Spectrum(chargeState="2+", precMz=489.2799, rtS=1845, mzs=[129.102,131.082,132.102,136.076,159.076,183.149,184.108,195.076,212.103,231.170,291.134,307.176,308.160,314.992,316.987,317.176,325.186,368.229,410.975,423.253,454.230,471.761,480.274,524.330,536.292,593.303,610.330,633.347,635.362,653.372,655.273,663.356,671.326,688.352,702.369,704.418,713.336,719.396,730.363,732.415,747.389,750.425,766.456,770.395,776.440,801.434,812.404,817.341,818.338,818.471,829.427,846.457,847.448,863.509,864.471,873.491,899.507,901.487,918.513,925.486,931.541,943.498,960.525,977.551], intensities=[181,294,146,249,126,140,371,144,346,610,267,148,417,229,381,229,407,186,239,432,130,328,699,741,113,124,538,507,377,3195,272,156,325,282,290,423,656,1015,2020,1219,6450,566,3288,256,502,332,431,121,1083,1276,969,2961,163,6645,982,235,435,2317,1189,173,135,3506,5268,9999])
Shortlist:
1) NPLERHVI | 0.99
Calculated monoisotopic mass: 976.5454 Da; Precursor error: -0.2 ppm; Bond coverage: 7 of 7; Source protein: Protein TASOR (TASOR, Q9UK61); Location: 1114-1121
Annotated peaks: p (977.55); y7 (863.51); b6 (747.39); y6 (766.46); y5 (653.37); b7 (846.46); b6-NH3 (730.36); internal PLERHV (732.42); a6 (719.40); b7-NH3 (829.43); y4 (524.33); p-H2O++ (480.27); y2 (231.17); b5 (610.33); internal PLERH (633.35); y7-H2O++ (423.25); b3-NH3 (308.16); b3 (325.19); y5-H2O (635.36); a2 (184.11); b2 (212.10); y3 (368.23); b3-H2O (307.18); y1 (132.10); b2-NH3 (195.08); b4 (454.23); b5-NH3 (593.30); internal LERH (536.29)

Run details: The sample originates from Homo sapiens. Sample details: strain: C8166; material: T cell line cells; treatment: uninfected; extract: HLA class I-bound peptides (W6/32 immunoprecipitation). The peptides were measured without protease digestion. What were the spectra measured on? Orbitrap Fusion Lumos.